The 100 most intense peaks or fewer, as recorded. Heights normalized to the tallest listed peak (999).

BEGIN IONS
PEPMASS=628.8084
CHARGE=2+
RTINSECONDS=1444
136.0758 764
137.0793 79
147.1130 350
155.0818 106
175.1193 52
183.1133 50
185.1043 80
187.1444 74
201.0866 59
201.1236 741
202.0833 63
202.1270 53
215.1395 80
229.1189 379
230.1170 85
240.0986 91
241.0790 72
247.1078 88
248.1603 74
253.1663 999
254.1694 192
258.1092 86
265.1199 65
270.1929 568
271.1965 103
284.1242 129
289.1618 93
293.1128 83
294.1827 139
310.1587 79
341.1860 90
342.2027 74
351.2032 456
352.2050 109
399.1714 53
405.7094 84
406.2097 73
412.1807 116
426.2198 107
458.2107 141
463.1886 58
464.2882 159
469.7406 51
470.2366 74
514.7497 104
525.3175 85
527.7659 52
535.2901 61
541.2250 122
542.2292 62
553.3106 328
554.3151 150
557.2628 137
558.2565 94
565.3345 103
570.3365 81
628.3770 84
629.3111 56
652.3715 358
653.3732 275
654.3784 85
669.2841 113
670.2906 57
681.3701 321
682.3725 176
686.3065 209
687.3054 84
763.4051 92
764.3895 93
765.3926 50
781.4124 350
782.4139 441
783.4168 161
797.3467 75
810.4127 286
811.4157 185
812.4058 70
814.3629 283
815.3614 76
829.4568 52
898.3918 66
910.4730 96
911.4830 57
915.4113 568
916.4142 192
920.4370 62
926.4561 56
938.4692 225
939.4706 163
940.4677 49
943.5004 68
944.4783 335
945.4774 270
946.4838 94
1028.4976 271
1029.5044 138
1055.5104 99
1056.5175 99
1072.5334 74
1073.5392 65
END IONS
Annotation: y1 +R at 175.1193; y2 +N at 289.1618; y3 +H at 426.2198; y4 +M at 557.2628; y5 +E at 686.3065; y6 +Q at 814.3629; y7 +T at 915.4113; y7++ at 458.2107; y8 +L at 1028.4976; y8++ at 514.7497; b2 +DI at 229.1189; b3 +L at 342.2027; y5-NH3 at 669.2841; y6-NH3++ at 399.1714; y7-NH3 at 898.3918; a2 at 201.1236; a2 M+1 at 202.1270; y5-NH3 M+1 at 670.2906; y5 M+1 at 687.3054; y6 M+1 at 815.3614; y7 M+1 at 916.4142; y8 M+1 at 1029.5044
Best hit: DILTQEMHNR
Reliability: 99%
PTMs: none
Monoisotopic mass: 1255.5979 Da
Precursor mass error: +3.4 ppm
Matched intensity: 25%
Backbone bonds with an ion: 8 of 9
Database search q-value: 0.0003
Order taken from the database: D1-I2

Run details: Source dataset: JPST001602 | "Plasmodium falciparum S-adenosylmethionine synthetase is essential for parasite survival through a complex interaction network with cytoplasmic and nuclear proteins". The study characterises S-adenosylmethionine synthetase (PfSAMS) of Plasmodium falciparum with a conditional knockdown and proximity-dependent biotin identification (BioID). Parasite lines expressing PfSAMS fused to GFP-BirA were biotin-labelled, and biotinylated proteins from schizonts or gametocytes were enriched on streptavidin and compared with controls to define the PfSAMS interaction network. Experimental condition: organism: Plasmodium falciparum; strain: NF54; extract: streptavidin pull-down of biotinylated proteins; method: nanoLC-MS/MS Orbitrap Exploris 480 DDA positive mode. Digested with trypsin. The fragments were produced by HCD.